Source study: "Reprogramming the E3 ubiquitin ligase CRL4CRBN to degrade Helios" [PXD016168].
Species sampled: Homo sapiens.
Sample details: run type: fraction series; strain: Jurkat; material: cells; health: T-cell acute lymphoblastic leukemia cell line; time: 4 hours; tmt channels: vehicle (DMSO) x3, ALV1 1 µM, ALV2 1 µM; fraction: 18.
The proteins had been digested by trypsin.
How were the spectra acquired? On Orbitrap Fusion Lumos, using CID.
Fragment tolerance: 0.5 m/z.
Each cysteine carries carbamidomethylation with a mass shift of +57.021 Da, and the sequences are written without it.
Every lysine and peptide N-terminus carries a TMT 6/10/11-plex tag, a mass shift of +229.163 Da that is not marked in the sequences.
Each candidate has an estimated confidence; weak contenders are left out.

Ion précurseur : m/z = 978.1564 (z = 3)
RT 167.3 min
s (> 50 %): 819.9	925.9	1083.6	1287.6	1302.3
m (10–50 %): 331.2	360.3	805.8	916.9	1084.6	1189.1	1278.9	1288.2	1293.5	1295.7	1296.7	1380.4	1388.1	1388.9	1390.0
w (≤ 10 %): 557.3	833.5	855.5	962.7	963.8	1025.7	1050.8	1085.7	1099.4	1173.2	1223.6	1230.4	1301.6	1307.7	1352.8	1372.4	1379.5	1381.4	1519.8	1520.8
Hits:
1. TPEFEEFNGKPDSLFFNDGQR | 0.99
Calculated monoisotopic mass: 2931.4445 Da; Precursor mass error: +1.0 ppm; Matched intensity: 59%; Bond coverage: 11 of 20; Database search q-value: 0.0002; Organism: Homo sapiens; Neutral mass: 2931.447 Da; Order not shown by the fragments: P2-E3, F4-E5, F7-N8, G9-K10, P11-D12, S13-L14, F16-D18, G19-Q20
Peak assignments: 925.9: b12++; 1287.6: b18++; 819.9: b10++; 1083.6: y9; 1084.6: y9 isotope; 1295.7: y11; 360.3: y3; 916.9: b12-H2O++ or b12-NH3++; 331.2: b1; 1099.4: b15++; 1379.5: b20++; 855.5: y13++; 1025.7: b14++; 1050.8: y16++; 1301.6: y20++; 833.5: b5; 962.7: b6; 1223.6: b8; 557.3: b3